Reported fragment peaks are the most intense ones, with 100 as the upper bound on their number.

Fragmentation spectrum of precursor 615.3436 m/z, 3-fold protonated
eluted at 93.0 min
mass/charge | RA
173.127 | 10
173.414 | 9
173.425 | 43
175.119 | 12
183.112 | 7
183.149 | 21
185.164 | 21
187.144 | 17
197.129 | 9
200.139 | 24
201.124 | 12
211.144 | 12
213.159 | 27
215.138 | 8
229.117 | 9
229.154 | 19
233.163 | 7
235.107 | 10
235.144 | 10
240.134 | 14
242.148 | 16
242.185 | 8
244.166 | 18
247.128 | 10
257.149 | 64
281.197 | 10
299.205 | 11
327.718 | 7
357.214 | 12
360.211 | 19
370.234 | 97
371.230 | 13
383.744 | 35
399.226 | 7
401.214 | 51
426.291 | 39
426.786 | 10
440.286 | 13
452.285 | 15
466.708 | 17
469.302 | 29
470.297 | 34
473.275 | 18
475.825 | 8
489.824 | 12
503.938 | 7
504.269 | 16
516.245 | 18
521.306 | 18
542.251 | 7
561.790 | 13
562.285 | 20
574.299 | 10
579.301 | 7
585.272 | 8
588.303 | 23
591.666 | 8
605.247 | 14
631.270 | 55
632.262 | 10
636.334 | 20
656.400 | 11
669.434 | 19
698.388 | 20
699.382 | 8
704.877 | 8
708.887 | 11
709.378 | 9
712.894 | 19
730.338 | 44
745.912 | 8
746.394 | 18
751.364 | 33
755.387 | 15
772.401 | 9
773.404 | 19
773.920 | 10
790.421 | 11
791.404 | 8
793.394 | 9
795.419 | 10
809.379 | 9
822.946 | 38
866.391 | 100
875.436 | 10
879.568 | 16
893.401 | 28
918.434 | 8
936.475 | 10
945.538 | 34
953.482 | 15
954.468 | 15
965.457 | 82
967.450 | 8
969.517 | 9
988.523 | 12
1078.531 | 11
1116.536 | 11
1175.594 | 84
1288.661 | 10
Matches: {"AKVEKLPIVDDDFNLK": "almost certain"}
Modified residues: none
Monoisotopic mass: 1843.0091 Da
Backbone bonds with an ion: 12 of 15
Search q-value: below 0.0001
Source protein: Inosine-5'-monophosphate dehydrogenase (guaB, C0CXN8)
Position in protein: 176-191
Measured neutral mass: 1843.009 Da
Stretches of unproven order: F13-K16
Peak labels:
mz,ion
183.112,b2-NH3
200.139,b2
242.185,y2-H2O
281.197,b3-H2O
299.205,b3
357.214,y3-NH3
371.230,internal EKL
383.744,b7^2
440.286,b8^2
470.297,internal VEKL
489.824,b9^2
521.306,y4
579.301,y10-H2O^2
588.303,y10^2
591.666,y15^3
636.334,y5
669.434,b6
708.887,y12^2
751.364,y6
773.404,y13^2
822.946,y14^2
866.391,y7
879.568,b8
965.457,y8
1078.531,y9
1175.594,y10
1288.661,y11

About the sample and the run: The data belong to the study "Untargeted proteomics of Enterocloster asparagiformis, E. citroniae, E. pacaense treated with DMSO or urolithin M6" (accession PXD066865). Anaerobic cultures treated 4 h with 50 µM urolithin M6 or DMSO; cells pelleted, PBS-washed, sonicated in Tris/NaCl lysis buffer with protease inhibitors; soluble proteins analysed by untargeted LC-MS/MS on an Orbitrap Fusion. Conditions of this sample: material: cell lysate; treatment: vehicle (DMSO); time: 4 h. Digestion was done with trypsin. The peptides were measured on Orbitrap Fusion.